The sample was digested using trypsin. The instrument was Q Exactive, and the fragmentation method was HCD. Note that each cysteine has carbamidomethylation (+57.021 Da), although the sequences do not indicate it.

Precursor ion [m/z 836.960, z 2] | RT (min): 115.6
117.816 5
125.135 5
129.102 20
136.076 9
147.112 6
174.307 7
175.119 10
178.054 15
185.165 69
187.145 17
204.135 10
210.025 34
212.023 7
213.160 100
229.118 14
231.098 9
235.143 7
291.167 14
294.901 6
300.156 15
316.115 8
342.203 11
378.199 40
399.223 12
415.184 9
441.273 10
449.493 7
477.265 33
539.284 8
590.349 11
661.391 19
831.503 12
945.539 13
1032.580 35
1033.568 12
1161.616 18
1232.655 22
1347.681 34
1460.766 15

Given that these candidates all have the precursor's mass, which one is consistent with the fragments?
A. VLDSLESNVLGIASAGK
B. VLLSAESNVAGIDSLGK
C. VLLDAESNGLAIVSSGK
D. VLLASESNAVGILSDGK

VLLDAESNGLAIVSSGK, choice C. The b and y ion matches total 4 for A, 5 for B, 16 for C and 5 for D.

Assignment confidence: 99%
Identified fragments:
- y1-H2O, 129.10
- y1, 147.11
- a2, 185.17
- y2, 204.14
- b2, 213.16
- internal-LD, 229.12
- y3, 291.17
- internal-LDA, 300.16
- internal-DAE, 316.12
- internal-LLD, 342.20
- y4, 378.20
- b4, 441.27
- y5, 477.27
- y6, 590.35
- y7, 661.39
- y9, 831.50
- y10, 945.54
- y11, 1032.58
- y12, 1161.62
- y13, 1232.66
- y14, 1347.68
- y15, 1460.77